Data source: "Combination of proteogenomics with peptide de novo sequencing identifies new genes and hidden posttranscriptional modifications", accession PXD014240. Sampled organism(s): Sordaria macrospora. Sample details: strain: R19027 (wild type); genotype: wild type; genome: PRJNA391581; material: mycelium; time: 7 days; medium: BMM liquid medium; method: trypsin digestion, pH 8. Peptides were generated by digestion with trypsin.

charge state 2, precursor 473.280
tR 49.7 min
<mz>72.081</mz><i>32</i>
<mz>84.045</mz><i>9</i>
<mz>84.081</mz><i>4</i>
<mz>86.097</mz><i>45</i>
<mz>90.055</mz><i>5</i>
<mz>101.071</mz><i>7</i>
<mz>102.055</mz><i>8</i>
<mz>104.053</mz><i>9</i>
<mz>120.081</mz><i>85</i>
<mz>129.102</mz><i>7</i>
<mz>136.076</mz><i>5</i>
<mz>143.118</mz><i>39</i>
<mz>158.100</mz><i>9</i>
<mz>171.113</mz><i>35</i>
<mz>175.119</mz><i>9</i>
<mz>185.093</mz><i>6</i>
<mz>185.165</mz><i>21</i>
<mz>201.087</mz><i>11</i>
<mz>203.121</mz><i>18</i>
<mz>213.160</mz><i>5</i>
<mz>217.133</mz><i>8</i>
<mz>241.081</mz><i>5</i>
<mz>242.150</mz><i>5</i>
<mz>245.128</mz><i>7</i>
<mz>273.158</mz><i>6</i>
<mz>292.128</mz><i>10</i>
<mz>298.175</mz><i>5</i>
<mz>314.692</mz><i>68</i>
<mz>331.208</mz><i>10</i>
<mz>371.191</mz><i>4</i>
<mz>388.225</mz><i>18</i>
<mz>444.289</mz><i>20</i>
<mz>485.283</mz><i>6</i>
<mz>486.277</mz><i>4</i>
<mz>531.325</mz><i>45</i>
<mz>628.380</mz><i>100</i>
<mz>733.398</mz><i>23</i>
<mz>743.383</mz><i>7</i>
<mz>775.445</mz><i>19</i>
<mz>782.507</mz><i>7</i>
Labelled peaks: 175.119 = y1 +R; 733.398 = y6; 213.160 = b2 +VL; 185.165 = a2; 72.081 = V immonium; 86.097 = L/I immonium
Candidates:
- VLGTLTWR (about even)
Precursor neutral mass: 944.545 Da